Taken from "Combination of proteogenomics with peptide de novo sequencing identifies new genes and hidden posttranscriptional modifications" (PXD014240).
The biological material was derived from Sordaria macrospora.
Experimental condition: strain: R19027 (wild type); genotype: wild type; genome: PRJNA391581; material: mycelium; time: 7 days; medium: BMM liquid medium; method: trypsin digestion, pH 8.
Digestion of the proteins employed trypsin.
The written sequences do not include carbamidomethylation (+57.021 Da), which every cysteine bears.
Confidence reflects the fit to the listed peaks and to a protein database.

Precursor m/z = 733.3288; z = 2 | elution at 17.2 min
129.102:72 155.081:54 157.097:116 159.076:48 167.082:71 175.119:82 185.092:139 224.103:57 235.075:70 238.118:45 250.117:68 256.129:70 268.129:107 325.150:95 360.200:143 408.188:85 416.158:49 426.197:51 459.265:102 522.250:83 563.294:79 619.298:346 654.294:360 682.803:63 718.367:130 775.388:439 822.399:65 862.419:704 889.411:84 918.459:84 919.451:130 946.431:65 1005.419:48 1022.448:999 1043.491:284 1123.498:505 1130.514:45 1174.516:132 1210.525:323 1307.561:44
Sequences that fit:
1. TGPSTCSGVCVNAR	99%
Modifications: only the fixed ones | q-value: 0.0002 | Protein: Uncharacterized protein (SMACR_08662, A0A8S8ZLD6) | Location: 160-173
Peaks accounted for:
129.102 72 int. GV-CO
155.081 54 int. GP
157.097 116 int. GV
159.076 48 b2
167.082 71 int. PS-H2O
175.119 82 y1
185.092 139 int. PS
224.103 57 n/a
235.075 70 n/a
238.118 45 b3-H2O
250.117 68 n/a
256.129 70 b3
268.129 107 n/a
325.150 95 b4-H2O
360.200 143 y3
408.188 85 n/a
416.158 49 n/a
426.197 51 b5-H2O
459.265 102 y4
522.250 83 n/a
563.294 79 n/a
619.298 346 y5
654.294 360 y12^2+
682.803 63 y13^2+
718.367 130 y6
775.388 439 y7
822.399 65 n/a
862.419 704 y8
889.411 84 n/a
918.459 84 n/a
919.451 130 n/a
946.431 65 n/a
1005.419 48 y9-NH3
1022.448 999 y9
1043.491 284 n/a
1123.498 505 y10
1130.514 45 n/a
1174.516 132 n/a
1210.525 323 y11
1307.561 44 n/a